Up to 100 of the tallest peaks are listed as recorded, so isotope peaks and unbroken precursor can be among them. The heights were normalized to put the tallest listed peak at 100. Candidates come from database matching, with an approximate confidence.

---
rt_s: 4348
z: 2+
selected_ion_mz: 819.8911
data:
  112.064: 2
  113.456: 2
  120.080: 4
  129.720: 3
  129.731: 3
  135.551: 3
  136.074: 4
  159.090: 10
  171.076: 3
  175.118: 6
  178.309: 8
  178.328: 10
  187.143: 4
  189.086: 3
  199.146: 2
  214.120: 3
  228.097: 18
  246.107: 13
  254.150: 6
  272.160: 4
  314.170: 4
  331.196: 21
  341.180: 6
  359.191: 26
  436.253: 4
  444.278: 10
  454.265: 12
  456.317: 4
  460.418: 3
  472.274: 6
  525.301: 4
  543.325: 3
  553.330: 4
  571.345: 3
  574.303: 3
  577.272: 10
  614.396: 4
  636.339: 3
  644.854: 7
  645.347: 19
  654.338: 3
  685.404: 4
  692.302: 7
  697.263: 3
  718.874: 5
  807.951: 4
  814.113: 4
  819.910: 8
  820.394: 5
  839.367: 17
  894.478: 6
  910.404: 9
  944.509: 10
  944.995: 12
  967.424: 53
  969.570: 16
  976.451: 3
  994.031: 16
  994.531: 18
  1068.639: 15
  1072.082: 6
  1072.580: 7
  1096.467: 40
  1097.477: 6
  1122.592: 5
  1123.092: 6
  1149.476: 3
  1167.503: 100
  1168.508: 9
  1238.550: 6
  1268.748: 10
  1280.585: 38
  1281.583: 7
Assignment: STGLIAEGAFDTWDR (almost certain, 99%)
PTMs: none
Molecular formula: C72H107N19O25
Calculated mass: 1637.7686 Da
Error: -0.6 ppm
Bonds covered: 11 of 14
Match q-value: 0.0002
Observed mass: 1637.768 Da
Order not shown by the fragments: S1-T2, T12-D14
Fragment assignments:
ion	m/z
y10	1167.503
y8	967.424
y9	1096.467
y11	1280.585
b4	359.191
a4	331.196
b3-H2O	228.097
y6	839.367
b3	246.107
b5-H2O	454.265
immonium W	159.090
a5	444.278
y4	577.272
y10 M+1	1168.508
y7	910.404
y5	692.302
y11 M+1	1281.583
b4-H2O	341.180
y1	175.118
internal TGL-H2O	254.150
y9 M+1	1097.477
b5	472.274
b6-H2O	525.301
immonium F	120.080
internal TGL	272.160
internal IAE	314.170
b2	189.086
b2-H2O	171.076
b7-H2O	654.338

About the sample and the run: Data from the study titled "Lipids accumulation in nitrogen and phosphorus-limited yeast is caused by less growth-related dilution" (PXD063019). The study covers Yarrowia lipolytica and Rhodotorula toruloides. Experimental condition: strain: IFO0880; material: cells; method: label-free data-dependent acquisition, Orbitrap Fusion Lumos. Proteolytic enzyme: trypsin. Fragmentation by HCD.